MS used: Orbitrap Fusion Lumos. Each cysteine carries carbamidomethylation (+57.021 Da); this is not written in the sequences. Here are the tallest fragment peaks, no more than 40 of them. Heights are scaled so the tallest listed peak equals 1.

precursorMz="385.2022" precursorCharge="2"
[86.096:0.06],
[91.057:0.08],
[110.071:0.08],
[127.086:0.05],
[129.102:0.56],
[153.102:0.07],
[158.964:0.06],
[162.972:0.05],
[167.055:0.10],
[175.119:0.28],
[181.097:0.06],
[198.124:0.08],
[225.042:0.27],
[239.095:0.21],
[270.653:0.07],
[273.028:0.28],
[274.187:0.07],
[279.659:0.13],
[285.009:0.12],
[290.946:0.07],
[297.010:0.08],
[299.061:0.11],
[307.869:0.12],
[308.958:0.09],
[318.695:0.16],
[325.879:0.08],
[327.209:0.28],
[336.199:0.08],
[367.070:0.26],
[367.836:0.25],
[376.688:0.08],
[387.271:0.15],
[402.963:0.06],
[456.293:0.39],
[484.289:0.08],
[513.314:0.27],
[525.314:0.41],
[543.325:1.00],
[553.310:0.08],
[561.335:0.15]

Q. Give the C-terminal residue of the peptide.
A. K = lysine.

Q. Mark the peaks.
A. {"b5": 456.293, "y1-H2O": 129.102, "y6-H3PO4": 543.325, "b6-H3PO4": 525.314, "p-NH3²⁺": 376.688}

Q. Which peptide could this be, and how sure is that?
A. KKAAGS(ph)K
Estimated probability: 99%